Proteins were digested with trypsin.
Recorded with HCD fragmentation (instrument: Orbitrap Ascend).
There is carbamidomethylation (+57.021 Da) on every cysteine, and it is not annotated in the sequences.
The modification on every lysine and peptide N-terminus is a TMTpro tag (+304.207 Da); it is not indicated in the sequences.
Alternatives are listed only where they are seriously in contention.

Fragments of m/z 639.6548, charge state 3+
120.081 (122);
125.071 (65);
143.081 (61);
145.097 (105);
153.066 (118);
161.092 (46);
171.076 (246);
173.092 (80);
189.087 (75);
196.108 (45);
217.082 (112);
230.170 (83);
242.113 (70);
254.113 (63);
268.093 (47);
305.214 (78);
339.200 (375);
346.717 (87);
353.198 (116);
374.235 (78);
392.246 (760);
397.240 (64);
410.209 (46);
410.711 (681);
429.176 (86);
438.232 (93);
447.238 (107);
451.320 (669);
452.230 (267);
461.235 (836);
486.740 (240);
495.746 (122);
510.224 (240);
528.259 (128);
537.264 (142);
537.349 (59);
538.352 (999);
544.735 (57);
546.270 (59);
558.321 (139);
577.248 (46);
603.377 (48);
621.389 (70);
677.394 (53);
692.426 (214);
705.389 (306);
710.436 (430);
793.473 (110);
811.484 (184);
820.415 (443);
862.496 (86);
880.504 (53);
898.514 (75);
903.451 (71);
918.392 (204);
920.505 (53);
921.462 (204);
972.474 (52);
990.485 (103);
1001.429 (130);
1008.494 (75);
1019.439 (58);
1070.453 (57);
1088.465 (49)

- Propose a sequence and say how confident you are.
  - SPS[Phospho]FDTSTATSK [0.85]
- S[Phospho]PSFDTSTATSK [0.10]
Positional isomers that this scan does not fully resolve.

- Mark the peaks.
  {"y1": 451.32, "y2": 538.35, "y4": 710.44, "y5": 811.48, "y6": 898.51, "b1": 392.25, "b5": 918.39, "b6": 1019.44, "y3-H2O": 621.39, "y4-H2O": 692.43, "y4-H2O^2+": 346.72, "y5-H2O": 793.47, "y5-H2O^2+": 397.24, "y6-H2O": 880.50, "b3-H3PO4": 558.32, "b4-H3PO4": 705.39, "b5-H3PO4": 820.42, "b6-H3PO4": 921.46, "b6-H2O": 1001.43, "b7-H3PO4": 1008.49, "b7-H2O": 1088.47, "int(TA-CO)": 145.10, "int(TS-CO)": 161.09, "int(TS-H2O)": 171.08, "int(TA)": 173.09, "int(TS)": 189.09, "int(DT)": 217.08, "immonium F": 120.08, "intact tag": 305.21}

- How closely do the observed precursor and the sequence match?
  theoretical_mz=639.6548; error=0.0 ppm.

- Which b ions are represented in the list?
  b1, b5 and b6.

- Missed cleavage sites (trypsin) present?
  There are none.